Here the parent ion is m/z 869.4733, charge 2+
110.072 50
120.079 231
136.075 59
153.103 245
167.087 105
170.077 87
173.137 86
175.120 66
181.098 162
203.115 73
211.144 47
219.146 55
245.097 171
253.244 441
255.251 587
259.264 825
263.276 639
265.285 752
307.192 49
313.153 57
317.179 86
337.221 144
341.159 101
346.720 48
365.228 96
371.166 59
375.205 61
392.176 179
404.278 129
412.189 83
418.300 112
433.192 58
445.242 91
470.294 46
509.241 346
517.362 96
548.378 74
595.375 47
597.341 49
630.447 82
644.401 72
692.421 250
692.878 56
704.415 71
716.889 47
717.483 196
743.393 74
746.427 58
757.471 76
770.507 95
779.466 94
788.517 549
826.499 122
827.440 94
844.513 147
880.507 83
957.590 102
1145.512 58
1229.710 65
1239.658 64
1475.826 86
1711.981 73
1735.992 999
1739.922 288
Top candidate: (tmtpro)-VIISAPSADAPM(ox)FV (0.75); (tmtpro)-VILSAPSADAPM(ox)FV (0.25)
Mass alone cannot separate the I and L versions.
Precursor neutral mass: 1736.932 Da
Fragment ions under the best match:
b5	788.52
y4	509.24
immonium F	120.08
b4	717.48
b1	404.28
b2	517.36
b5-H2O	770.51
y4-CH4SO	445.24
y3	412.19
b3	630.45
b10	1229.71

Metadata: Sample species: Cricetulus griseus. The sample: run type: fraction series; strain: CHO-K1 GS; material: cells; extract: tryptic peptides, high pH reversed-phase fraction; fraction: fraction 3. Digestion was done with trypsin. MS instrument: timsTOF Pro.